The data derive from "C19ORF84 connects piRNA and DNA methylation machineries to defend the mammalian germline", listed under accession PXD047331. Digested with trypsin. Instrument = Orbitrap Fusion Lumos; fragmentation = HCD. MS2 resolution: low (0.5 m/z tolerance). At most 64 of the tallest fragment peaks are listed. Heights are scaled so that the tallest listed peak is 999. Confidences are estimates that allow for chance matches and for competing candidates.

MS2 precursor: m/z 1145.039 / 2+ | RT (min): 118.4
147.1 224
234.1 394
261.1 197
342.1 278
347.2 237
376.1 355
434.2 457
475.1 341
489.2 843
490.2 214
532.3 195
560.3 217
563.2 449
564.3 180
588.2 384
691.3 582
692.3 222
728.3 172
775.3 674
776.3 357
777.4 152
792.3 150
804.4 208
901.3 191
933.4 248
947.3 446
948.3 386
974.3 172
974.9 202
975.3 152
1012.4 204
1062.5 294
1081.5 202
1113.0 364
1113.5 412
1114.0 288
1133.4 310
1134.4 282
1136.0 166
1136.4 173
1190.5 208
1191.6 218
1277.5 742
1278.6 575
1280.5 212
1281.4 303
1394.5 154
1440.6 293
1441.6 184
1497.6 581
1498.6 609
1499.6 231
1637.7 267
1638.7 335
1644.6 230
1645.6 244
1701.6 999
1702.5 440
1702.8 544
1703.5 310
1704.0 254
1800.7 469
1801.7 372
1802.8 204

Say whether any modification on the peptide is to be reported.
Reportable modification: yes; oxidation on M4 and oxidation on M7.

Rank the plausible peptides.
IDIM[Oxidation]VGM[Oxidation]GYSQEEIQESLSK
Confidence: 0.99

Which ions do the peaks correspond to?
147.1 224 y1
234.1 394 y2
261.1 197 ?
342.1 278 b3
347.2 237 y3
376.1 355 ?
434.2 457 y4
475.1 341 ?
489.2 843 b4
490.2 214 b4 13C
532.3 195 ?
560.3 217 a5
563.2 449 y5
564.3 180 y5 13C
588.2 384 b5
691.3 582 y6
692.3 222 y6 13C
728.3 172 ?
775.3 674 ?
776.3 357 ?
777.4 152 ?
792.3 150 b7
804.4 208 y7
901.3 191 y16^2
933.4 248 y8
947.3 446 ?
948.3 386 ?
974.3 172 ?
974.9 202 y17^2
975.3 152 ?
1012.4 204 b9
1062.5 294 y9
1081.5 202 b10-18
1113.0 364 ?
1113.5 412 ?
1114.0 288 ?
1133.4 310 ?
1134.4 282 ?
1136.0 166 parent-18^2
1136.4 173 ?
1190.5 208 y10
1191.6 218 ?
1277.5 742 y11
1278.6 575 y11 13C
1280.5 212 ?
1281.4 303 ?
1394.5 154 ?
1440.6 293 y12
1441.6 184 y12 13C
1497.6 581 y13
1498.6 609 y13 13C
1499.6 231 ?
1637.7 267 ?
1638.7 335 ?
1644.6 230 y14
1645.6 244 y14 13C
1701.6 999 y15
1702.5 440 y15 13C
1702.8 544 ?
1703.5 310 ?
1704.0 254 ?
1800.7 469 y16
1801.7 372 y16 13C
1802.8 204 ?

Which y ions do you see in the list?
y1, y2, y3, y4, y5, y6, y7, y8, y9, y10, y11, y12, y13, y14, y15, y16 and y17.